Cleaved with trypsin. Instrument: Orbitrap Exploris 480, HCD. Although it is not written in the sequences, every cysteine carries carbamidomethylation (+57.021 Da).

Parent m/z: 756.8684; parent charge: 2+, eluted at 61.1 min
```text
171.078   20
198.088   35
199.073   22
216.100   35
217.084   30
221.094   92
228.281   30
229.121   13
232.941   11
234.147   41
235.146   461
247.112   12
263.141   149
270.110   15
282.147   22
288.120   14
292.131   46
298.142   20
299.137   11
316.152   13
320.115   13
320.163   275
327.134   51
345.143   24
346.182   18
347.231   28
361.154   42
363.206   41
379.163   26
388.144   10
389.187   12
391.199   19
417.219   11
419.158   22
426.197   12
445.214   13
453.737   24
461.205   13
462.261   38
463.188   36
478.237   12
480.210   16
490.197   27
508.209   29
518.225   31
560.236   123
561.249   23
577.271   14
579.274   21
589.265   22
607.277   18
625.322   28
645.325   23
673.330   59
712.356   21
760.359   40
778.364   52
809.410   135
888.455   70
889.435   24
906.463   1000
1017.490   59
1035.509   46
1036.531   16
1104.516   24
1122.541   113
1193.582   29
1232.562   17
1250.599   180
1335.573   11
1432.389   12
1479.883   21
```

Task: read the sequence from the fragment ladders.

The uncharged mass of the precursor at m/z 756.8684 (2+) is 1511.722 Da.

Reading from the C-terminal end, the y series starts at water plus a proton (19.018):
y2 234.147: +215.129 = a mass that would fit K + S
y3 347.231: +113.084 = L/I
y4 462.261: +115.030 = D
y5 625.322: +163.061 = Y
y6 712.356: +87.034 = S
y7 809.410: +97.054 = P
y8 906.463: +97.053 = P
y9 1035.509: +129.046 = E
y10 1122.541: +87.032 = S
y11 1193.582: +71.041 = A
y12 1250.599: +57.017 = G
Whole peptide (MH+) minus the last y ion: 262.13 = a mass that would fit V + Y

b ladder, read from the N-terminal end, beginning with a proton (1.007):
b2 263.141: +262.134 = a mass that would fit V + Y
b3 320.163: +57.022 = G
b4 391.199: +71.036 = A
b5 478.237: +87.038 = S
b6 607.277: +129.040 = E

Together the steps give <gap 262.134>GASEPPSYDL<gap 215.129>, with each open stretch written as its mass. Mass does not tell L from I, so L stands for either.

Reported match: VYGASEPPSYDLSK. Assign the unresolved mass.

262.134: VY, 262.132 by calculation
215.129: SK, 215.127 by calculation
The whole peptide comes to 1511.714 Da, against 1511.722 measured.

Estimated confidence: 99%
Peak assignments: int GAS-H2O at 198.088, int SE-H2O at 199.073, int GAS at 216.100, int SE at 217.084, int YG at 221.094, int DL at 229.121, y2 at 234.147, a2 at 235.146, b2 at 263.141, int ASE-H2O at 270.110, int PPS at 282.147, int ASE at 288.120, int YGA at 292.131, int DLS-H2O at 298.142, int DLS at 316.152, b3 at 320.163, int GASE at 345.143, y3 at 347.231, a4 at 363.206, int YGAS at 379.163, b4 at 391.199, int PPSY at 445.214, y8++ at 453.737, y4 at 462.261, int PSYD at 463.188, b5 at 478.237, int PPSYD at 560.236, b6-H2O at 589.265, b6 at 607.277, y5 at 625.322, y6 at 712.356, y7 at 809.410, y8-H2O at 888.455, y8-NH3 at 889.435, y8 at 906.463, y9-H2O at 1017.490, y9 at 1035.509, y10 at 1122.541, y11 at 1193.582, y12 at 1250.599